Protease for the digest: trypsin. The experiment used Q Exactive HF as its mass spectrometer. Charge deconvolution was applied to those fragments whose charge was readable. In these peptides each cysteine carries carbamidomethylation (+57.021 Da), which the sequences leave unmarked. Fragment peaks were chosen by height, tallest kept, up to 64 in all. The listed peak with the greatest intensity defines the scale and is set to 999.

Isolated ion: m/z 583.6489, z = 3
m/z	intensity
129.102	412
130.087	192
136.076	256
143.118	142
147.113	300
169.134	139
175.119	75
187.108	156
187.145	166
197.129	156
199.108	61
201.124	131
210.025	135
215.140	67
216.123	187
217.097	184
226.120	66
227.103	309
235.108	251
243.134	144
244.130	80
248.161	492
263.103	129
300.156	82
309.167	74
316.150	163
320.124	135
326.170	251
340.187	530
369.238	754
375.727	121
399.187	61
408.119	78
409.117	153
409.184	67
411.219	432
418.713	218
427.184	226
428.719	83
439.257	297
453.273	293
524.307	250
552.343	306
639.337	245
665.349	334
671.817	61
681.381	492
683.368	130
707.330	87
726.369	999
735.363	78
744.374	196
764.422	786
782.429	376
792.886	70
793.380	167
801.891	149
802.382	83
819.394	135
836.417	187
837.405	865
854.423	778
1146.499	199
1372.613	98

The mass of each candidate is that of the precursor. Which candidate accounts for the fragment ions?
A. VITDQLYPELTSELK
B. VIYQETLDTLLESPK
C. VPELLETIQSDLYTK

Choice C (VPELLETIQSDLYTK). Match counts for b and y ions: 1 for A, 1 for B and 13 for C.

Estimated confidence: 98%
Annotated peaks: y1-H2O at 129.102, y1-NH3 at 130.087, immonium Y at 136.076, y1 at 147.113, a2 at 169.134, internal-TI-CO at 187.145, b2 at 197.129, internal-PE-CO at 199.108, internal-TI at 215.140, internal-PE at 227.103, internal-EL at 243.134, y2 at 248.161, internal-SDL at 316.150, b3 at 326.170, internal-PEL at 340.187, y3 at 411.219, y7-H2O++ at 418.713, b4 at 439.257, internal-PELL at 453.273, y4 at 524.307, b5 at 552.343, y5 at 639.337, b6 at 681.381, y6 at 726.369, b7-H2O at 764.422, b7 at 782.429, y7-H2O at 836.417, y7-NH3 at 837.405, y7 at 854.423